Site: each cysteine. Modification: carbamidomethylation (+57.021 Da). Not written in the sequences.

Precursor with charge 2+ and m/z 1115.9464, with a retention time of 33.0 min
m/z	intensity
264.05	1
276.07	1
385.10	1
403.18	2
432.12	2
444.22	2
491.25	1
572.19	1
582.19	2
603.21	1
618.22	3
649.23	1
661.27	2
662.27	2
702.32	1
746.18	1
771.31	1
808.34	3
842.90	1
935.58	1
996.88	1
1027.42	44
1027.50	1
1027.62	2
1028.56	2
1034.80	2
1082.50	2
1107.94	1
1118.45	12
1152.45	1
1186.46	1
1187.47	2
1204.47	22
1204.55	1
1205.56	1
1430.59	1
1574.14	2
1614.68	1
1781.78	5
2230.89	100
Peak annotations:
- 444.22: y4
- 661.27: y6 +GC
- 1027.42: y10
- 1781.78: y18
- 276.07: b2 +DC
- 618.22: b6
- 1204.47: b12
- 432.12: b4-H2O
- 1186.46: b12-H2O
- 2230.89: prec
- 1187.47: b12-H2O isotope
Proposed peptide: DCSSPAPSSDTVPPGDGCPGDR (confidence 0.90)
Mods: only the fixed ones | Molecular formula: C87H135N27O38S2 | Theoretical neutral mass: 2229.8903 Da | Intensity explained: 77% | Bonds covered: 6 of 21 | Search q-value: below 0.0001 | Precursor neutral mass: 2229.878 Da

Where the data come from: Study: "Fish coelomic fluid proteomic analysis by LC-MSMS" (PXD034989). enzyme=trypsin. MS used: timsTOF Pro.